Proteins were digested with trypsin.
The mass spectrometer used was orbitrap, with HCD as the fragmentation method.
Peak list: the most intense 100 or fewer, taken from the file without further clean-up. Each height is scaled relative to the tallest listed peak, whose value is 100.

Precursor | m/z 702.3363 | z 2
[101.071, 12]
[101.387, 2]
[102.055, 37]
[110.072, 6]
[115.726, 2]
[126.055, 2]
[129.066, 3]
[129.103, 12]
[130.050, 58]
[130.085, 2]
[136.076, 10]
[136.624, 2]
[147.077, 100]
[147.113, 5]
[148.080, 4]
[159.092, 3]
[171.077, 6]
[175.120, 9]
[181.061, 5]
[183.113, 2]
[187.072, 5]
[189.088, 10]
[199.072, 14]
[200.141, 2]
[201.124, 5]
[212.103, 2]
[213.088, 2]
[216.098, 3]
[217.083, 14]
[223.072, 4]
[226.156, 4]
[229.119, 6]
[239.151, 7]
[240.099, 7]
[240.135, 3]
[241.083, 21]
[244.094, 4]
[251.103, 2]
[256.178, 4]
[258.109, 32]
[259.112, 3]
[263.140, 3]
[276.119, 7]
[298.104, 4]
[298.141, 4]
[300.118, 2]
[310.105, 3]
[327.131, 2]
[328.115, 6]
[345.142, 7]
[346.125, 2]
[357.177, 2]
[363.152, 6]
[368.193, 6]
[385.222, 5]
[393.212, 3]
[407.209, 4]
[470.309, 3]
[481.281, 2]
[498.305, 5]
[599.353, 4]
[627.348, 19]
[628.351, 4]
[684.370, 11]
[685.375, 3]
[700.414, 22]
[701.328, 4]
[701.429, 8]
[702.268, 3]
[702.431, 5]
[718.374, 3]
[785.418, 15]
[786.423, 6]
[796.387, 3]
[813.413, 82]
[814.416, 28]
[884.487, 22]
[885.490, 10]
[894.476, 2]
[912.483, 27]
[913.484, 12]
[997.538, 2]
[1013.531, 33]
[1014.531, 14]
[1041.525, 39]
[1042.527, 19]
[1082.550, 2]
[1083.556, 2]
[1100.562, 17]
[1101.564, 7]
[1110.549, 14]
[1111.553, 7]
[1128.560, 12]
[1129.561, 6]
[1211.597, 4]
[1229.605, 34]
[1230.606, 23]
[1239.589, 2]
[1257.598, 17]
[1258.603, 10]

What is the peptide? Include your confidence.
{"VRELEGEVESEQ": 0.99}

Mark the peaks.
imm Q at 101.071, imm E at 102.055, y1-H2O at 129.066, y1-NH3 at 130.050, y1 at 147.077, y1 13C at 148.080, internal EG at 187.072, internal ES-CO at 189.088, internal ES-H2O at 199.072, internal EV-CO at 201.124, internal ES at 217.083, internal EV at 229.119, b2-NH3 at 239.151, b2 at 256.178, y2-H2O at 258.109, y2-H2O 13C at 259.112, y2 at 276.119, y3-H2O at 345.142, y3-NH3 at 346.125, y3 at 363.152, b3-NH3 at 368.193, b3 at 385.222, b7^2+ at 407.209, a4 at 470.309, b4-NH3 at 481.281, b4 at 498.305, a5 at 599.353, b5 at 627.348, b5 13C at 628.351, b6 at 684.370, b6 13C at 685.375, a7 at 785.418, a7 13C at 786.423, b7-NH3 at 796.387, b7 at 813.413, b7 13C at 814.416, a8 at 884.487, a8 13C at 885.490, b8-H2O at 894.476, b8 at 912.483, b8 13C at 913.484, a9 at 1013.531, a9 13C at 1014.531, b9 at 1041.525, b9 13C at 1042.527, a10 at 1100.562, a10 13C at 1101.564, b10-H2O at 1110.549, b10-H2O 13C at 1111.553, b10 at 1128.560, b10 13C at 1129.561, a11 at 1229.605, a11 13C at 1230.606, b11-H2O at 1239.589, b11 at 1257.598, b11 13C at 1258.603

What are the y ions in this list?
y1, y2 and y3.

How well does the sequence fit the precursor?
The error is +0.3 ppm, given a calculated m/z of 702.3361.

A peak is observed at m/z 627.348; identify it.
For m/z 627.348, the assignment is b5: the first 5 residues (VRELE), charge 1+.